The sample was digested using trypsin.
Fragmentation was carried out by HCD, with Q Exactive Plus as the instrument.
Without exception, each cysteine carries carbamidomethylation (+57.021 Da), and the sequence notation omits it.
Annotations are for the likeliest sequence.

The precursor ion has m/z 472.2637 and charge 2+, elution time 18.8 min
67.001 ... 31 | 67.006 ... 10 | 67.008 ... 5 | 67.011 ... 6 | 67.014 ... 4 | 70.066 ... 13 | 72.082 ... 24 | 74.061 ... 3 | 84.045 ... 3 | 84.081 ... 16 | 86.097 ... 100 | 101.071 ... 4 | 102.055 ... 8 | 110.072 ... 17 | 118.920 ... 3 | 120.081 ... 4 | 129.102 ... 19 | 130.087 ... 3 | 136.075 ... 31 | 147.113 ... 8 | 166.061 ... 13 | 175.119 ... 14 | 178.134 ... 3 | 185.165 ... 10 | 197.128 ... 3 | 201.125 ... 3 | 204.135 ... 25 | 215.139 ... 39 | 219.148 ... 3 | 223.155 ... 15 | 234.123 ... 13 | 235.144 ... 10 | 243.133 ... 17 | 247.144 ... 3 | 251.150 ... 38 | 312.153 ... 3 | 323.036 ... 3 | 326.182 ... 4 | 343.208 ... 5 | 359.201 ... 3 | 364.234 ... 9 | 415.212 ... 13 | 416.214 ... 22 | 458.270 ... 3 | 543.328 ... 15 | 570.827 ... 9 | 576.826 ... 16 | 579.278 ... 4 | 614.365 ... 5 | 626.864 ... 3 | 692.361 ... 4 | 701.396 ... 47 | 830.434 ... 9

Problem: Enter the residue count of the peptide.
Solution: It contains 9 residues.

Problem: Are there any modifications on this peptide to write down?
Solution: Negative.

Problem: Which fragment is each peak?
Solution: 175.119 -> y(1)+ +R, 343.208 -> y(3)+ +PA, 543.328 -> y(5)+ +SL, 614.365 -> y(6)+ +A, 701.396 -> y(7)+ +S, 830.434 -> y(8)+ +E, 243.133 -> b(2)+ +LE, 326.182 -> y(3)-NH3+, 312.153 -> b(3)-H2O+, 215.139 -> a(2)+, 70.066 -> imm(P), 84.045 -> imm(E-H2O), 86.097 -> imm(L/I), 102.055 -> imm(E)

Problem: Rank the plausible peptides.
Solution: LESASLPAR
Est. probability: 99%
Other candidates: none